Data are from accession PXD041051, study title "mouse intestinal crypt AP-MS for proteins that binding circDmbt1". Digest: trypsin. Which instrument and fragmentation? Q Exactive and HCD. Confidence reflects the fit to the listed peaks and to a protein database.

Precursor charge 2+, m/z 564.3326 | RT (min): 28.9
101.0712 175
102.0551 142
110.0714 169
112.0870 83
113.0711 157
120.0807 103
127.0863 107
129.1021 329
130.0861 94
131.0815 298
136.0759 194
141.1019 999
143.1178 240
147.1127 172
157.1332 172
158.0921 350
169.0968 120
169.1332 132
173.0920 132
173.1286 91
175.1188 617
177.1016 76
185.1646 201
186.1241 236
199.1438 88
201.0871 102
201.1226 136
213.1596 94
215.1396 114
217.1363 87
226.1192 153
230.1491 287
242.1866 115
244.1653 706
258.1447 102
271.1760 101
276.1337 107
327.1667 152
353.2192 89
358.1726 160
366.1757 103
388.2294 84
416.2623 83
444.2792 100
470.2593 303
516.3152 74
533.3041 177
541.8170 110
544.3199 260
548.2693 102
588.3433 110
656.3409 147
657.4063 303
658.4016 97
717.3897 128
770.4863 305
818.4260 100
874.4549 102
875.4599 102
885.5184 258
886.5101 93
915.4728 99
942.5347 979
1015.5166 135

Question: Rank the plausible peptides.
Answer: {"(+57.02)-KGDIIQLQR": "85%", "none of these": "15%"}

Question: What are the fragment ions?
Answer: 101.0712 -> immonium Q, 112.0870 -> immonium R-17, 158.0921 -> y1-17, 175.1188 -> y1, 186.1241 -> b1, 226.1192 -> b2-17, 358.1726 -> b3, 416.2623 -> y3, 470.2593 -> internal DIIQ, 544.3199 -> y4, 657.4063 -> y5, 770.4863 -> y6, 885.5184 -> y7, 942.5347 -> y8

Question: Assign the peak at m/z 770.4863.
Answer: The m/z 770.4863 peak is y6, meaning the last 6 residues (IIQLQR), charge 1+.

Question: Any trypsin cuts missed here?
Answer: The sequence shows 1: after K1.

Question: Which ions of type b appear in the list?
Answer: b1 and b3.